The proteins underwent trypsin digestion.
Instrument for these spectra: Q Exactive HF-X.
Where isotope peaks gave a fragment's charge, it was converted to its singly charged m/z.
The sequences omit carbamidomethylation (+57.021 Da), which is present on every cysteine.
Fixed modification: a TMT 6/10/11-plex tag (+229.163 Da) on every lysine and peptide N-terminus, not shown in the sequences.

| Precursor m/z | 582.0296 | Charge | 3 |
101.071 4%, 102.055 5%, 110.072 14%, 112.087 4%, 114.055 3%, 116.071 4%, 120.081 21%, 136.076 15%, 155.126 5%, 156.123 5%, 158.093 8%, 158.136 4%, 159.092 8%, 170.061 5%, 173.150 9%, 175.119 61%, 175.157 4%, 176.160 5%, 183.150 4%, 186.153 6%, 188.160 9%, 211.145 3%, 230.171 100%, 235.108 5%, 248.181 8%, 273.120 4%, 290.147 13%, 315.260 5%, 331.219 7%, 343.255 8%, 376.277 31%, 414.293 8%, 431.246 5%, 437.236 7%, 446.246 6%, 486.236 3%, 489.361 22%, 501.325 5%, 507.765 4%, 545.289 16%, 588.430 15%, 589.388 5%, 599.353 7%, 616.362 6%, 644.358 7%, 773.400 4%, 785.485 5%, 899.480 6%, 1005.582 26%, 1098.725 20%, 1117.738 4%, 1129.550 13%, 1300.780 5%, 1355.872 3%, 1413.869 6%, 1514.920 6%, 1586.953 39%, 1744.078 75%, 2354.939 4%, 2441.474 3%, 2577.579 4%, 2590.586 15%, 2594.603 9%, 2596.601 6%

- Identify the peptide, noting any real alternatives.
  TLGLSSKPIVDR
Conf.: 99%

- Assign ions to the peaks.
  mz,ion
230.171,intact tag
1744.078,prec
175.119,y(1)
290.147,y(2)
158.093,y(1)-NH3
331.219,b(1)
599.353,y(5)
1413.869,y(11)
785.485,b(11)^2
501.325,b(3)
1300.780,y(10)
273.120,y(2)-NH3
112.087,imm(R-NH3)
1355.872,b(9)

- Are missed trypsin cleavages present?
  Zero.